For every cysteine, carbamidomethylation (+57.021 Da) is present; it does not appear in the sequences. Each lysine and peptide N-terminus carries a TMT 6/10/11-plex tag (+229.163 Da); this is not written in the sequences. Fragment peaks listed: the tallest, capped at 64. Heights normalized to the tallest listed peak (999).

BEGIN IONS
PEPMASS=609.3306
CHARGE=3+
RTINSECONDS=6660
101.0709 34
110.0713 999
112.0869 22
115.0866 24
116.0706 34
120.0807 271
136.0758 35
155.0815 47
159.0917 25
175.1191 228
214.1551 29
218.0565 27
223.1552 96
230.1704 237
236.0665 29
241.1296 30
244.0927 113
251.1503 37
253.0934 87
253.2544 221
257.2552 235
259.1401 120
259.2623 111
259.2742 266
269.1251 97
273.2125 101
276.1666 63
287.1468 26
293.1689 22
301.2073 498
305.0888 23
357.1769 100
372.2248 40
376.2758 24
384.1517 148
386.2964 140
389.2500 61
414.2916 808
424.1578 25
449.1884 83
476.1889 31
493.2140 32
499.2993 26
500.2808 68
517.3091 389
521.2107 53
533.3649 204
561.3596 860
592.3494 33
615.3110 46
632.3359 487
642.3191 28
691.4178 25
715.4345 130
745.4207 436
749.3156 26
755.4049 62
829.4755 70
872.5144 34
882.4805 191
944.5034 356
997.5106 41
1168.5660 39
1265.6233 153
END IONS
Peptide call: ALFPGNDHIDQLTR
Assignment confidence: 99%
Could also be: nothing close
Chemical formula: C78[13C]4H129N22[15N]O24 | Error: +0.8 ppm | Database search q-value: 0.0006 | Measured neutral mass: 1824.970 Da
Identified fragments: 110.0713 -> imm(H); 561.3596 -> b3; 414.2916 -> b2; 301.2073 -> b1; 632.3359 -> y5; 745.4207 -> y6; 517.3091 -> y4; 944.5034 -> b7; 120.0807 -> imm(F); 230.1704 -> cleaved tag; 175.1191 -> y1; 533.3649 -> a3; 882.4805 -> y7; 1265.6233 -> y11; 384.1517 -> internal PGND; 386.2964 -> a2; 715.4345 -> b5; 259.1401 -> y2-17; 244.0927 -> internal DQ; 273.2125 -> a1; 357.1769 -> internal IDQ; 269.1251 -> internal PGN; 223.1552 -> internal HI-28; 253.0934 -> internal DH; 829.4755 -> b6; 500.2808 -> y4-17; 276.1666 -> y2; 389.2500 -> y3; 521.2107 -> internal PGNDH; 155.0815 -> internal PG; 615.3110 -> y5-17; 997.5106 -> y8; 372.2248 -> y3-17; 1168.5660 -> y10; 251.1503 -> internal HI; 101.0709 -> imm(Q); 499.2993 -> y4-18; 424.1578 -> internal GNDH; 112.0869 -> imm(R-17)

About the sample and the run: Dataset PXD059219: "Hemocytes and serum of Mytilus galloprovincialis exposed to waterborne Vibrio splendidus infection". In terms of species, the sample is from Mytilus galloprovincialis. Mediterranean mussels were challenged with waterborne Vibrio splendidus for 24 hours and hemolymph proteomes were compared with unchallenged controls. Hemocytes and serum were analysed separately, each as a TMT 10-plex of 5 control and 5 infected pools, fractionated into 8 high-pH fractions. The sample: run type: fraction series; material: hemocytes; tmt mix: 5 control and 5 Vibrio splendidus infected pools; fraction: high pH fraction 5. Protease: trypsin. The mass spectrometer used for acquisition was LTQ Orbitrap Elite.